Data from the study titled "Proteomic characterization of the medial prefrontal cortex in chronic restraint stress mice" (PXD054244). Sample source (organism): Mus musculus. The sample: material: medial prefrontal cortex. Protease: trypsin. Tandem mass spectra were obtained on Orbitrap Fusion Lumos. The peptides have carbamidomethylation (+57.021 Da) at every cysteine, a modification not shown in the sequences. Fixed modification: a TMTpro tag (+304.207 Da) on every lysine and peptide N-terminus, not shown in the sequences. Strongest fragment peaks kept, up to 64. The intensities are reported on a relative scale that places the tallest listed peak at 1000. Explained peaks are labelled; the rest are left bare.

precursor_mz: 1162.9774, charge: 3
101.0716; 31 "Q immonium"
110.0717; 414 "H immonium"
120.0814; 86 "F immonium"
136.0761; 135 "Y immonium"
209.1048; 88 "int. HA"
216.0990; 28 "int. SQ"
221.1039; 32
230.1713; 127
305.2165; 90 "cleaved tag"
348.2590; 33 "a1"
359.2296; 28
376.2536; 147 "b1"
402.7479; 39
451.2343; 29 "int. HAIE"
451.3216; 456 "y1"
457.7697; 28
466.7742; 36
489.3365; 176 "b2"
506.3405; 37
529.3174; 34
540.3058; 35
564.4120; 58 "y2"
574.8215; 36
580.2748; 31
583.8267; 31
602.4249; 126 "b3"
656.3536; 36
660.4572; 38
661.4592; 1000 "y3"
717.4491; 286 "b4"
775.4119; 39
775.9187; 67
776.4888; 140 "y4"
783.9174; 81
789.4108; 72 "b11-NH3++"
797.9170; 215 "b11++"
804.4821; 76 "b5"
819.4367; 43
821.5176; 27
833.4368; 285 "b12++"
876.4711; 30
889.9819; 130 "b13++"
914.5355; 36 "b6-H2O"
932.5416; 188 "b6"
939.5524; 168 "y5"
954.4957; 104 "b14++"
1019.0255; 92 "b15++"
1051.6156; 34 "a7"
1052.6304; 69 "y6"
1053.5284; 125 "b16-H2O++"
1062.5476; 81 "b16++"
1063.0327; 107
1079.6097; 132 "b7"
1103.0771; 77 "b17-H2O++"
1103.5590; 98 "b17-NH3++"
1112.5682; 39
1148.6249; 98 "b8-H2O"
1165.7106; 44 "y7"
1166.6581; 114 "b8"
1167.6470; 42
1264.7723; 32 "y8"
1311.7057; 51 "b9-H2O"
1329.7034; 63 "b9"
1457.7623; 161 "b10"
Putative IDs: {"ALLDSQFSYQHAIEESVVLIYDPIK": "99%"}
Formula: C149[13C]14H254N32[15N]4O47
Calculated mass: 3485.8943 Da
Cleavages seen: 24 of 24
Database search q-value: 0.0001
Source protein: Eukaryotic translation initiation factor 3 subunit H (Eif3h, Q91WK2)
Location: 132-156
Species: Mus musculus
Observed mass: 3485.910 Da